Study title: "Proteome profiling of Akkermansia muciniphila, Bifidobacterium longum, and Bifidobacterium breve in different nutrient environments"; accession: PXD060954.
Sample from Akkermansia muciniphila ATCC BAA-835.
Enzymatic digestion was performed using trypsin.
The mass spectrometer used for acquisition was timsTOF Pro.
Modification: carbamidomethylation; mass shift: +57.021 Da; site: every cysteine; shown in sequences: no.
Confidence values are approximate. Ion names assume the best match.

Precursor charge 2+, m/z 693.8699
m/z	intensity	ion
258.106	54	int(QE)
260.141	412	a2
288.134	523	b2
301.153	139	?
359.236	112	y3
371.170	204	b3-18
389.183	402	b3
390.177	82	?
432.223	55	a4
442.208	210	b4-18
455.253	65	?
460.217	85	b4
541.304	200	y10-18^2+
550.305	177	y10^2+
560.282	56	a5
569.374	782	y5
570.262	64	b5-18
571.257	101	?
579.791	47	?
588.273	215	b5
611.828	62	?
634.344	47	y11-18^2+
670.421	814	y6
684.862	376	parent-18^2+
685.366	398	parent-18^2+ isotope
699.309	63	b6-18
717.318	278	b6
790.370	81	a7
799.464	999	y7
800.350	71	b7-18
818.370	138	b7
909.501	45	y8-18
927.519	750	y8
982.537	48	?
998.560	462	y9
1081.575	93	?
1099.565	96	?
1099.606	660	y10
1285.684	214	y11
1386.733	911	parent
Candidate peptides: {"TWTAQETPLLAR": 0.99}
Modified residues: none
Theoretical neutral mass: 1385.7303 Da
Precursor error: -3.7 ppm
Matched intensity: 93%
Taxon: Akkermansia muciniphila